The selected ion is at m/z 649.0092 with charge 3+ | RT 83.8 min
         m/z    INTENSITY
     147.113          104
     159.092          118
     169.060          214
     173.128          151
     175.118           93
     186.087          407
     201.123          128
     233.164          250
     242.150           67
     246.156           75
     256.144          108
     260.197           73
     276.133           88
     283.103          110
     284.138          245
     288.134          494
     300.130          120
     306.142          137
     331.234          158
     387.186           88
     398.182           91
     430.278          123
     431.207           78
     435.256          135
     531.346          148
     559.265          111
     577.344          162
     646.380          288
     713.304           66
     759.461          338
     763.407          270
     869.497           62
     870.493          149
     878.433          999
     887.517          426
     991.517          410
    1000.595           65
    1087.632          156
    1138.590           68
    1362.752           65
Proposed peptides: {"GQNPWFQSIQIDTVAIK": 0.99}
PTMs: none | Explained intensity: 59% | Bonds covered: 12 of 16 | Protein match: SLC3A2 protein (SLC3A2, Q08DL0) | Protein's organism: Bos taurus | Neutral mass: 1944.006 Da
Fragment ions: 147.113 (y1 +K); 260.197 (y2 +I); 331.234 (y3 +A); 531.346 (y5 +TV); 646.380 (y6 +D); 759.461 (y7 +I); 887.517 (y8 +Q); 1000.595 (y9 +I); 1087.632 (y10 +S); 1362.752 (y12 +FQ); 186.087 (b2 +GQ); 300.130 (b3 +N); 869.497 (y8-H2O); 870.493 (y8-NH3); 435.256 (y8-H2O(2+)); 169.060 (b2-NH3); 283.103 (b3-NH3); 713.304 (b6-NH3); 173.128 (internal-SI-CO); 201.123 (internal-SI); 242.150 (internal-IQ); 256.144 (internal-PW-CO); 276.133 (internal-FQ); 284.138 (internal-PW); 387.186 (internal-DTVA); 398.182 (internal-NPW); 431.207 (internal-PWF); 559.265 (internal-PWFQ); 159.092 (immonium W)
Another precursor seems to contribute: ASFIDDAFALAR/2 at m/z 648.83, with 175.118 (y1); 246.156 (y2); 306.142 (b3); 430.278 (y4); 577.344 (y5); 763.407 (y7); 878.433 (y8); 991.517 (y9); 1138.590 (y10)

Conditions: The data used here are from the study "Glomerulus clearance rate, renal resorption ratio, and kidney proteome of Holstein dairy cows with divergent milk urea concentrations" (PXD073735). The sample was prepared from Bos taurus. The sample: strain: German Holstein; material: kidney cortex and medulla; medium: total mixed ration, 15% crude protein. Digestion enzyme: trypsin. Note that the instrument was Q Exactive HF.